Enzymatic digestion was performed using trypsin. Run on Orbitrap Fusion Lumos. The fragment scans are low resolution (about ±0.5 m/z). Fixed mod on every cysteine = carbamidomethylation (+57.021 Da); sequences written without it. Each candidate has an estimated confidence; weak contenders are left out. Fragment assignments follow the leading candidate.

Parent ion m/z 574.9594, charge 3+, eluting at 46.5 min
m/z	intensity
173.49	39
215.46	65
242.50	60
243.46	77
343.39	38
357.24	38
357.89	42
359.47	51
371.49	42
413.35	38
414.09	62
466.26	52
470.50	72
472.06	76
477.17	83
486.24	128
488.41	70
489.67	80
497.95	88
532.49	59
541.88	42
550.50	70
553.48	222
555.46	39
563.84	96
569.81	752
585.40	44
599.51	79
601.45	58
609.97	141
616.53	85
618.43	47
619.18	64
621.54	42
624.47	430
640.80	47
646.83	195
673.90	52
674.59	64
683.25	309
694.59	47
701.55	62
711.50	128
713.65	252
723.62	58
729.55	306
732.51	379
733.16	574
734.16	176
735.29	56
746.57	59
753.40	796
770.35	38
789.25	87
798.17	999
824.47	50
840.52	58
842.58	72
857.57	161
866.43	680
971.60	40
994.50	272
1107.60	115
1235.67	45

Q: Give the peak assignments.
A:
466.26: y3 +MCR
553.48: y4 +S
624.47: y5 +A
753.40: y6 +E
866.43: y7 +I
994.50: y8 +K
497.95: y8^2
1107.60: y9 +L
1235.67: y10 +Q
618.43: y10^2
683.25: y11^2 +E
732.51: y12^2 +V
798.17: y13^2 +M
359.47: b3 +KMV
488.41: b4 +E
616.53: b5 +Q
729.55: b6 +L
857.57: b7 +K
486.24: b8^2 +I
550.50: b9^2 +E
789.25: y13-18^2
711.50: b6-18
477.17: b8-18^2

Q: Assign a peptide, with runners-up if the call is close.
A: KMVEQLKIEASMCR [high]

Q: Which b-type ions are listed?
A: b3, b4, b5, b6, b7, b8 and b9.